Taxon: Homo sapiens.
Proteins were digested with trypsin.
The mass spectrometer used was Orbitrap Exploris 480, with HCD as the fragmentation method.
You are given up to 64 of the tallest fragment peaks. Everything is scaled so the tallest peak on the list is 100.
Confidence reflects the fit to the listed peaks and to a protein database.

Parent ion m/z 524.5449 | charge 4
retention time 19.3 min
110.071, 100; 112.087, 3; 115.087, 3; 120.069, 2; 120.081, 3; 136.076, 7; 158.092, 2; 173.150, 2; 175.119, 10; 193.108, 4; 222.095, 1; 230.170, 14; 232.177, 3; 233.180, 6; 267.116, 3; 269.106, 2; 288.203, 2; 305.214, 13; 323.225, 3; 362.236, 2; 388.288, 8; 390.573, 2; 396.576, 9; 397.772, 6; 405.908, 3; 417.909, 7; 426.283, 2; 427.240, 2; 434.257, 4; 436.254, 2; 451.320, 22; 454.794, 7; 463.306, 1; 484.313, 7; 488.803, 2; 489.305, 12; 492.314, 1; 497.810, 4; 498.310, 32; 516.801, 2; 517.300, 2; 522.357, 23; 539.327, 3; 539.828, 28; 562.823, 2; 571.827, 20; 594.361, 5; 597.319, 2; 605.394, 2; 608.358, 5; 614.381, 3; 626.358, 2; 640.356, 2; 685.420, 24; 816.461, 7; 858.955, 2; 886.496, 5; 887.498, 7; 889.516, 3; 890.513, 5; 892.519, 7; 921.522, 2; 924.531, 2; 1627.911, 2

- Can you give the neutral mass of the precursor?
  Taking the proton mass 1.00728 off the m/z and then multiplying by 4 gives 2094.150 Da.

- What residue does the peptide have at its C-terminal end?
  That is lysine (K).

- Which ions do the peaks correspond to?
  110.071 (imm. H), 136.076 (imm. Y), 269.106 (internal HM), 305.214 (intact tag), 362.236 (b1), 397.772 (b2^2), 426.283 (b3^2), 427.240 (b7^3), 451.320 (y1), 454.794 (b4^2), 489.305 (b5-H2O^2), 498.310 (b5^2), 522.357 (y2), 562.823 (b6-H2O^2), 571.827 (b6^2), 640.356 (b7^2), 685.420 (y3), 816.461 (y4), 858.955 (y10-NH3^2)

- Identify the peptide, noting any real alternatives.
  [TMTpro]-GK[TMTpro]GGSM[Oxidation]HMYAK[TMTpro], high, 99%

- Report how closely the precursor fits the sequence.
  The computed m/z is 524.5457; the error is therefore -1.5 ppm.

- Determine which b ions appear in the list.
  b1, b2, b3, b4, b5, b6 and b7.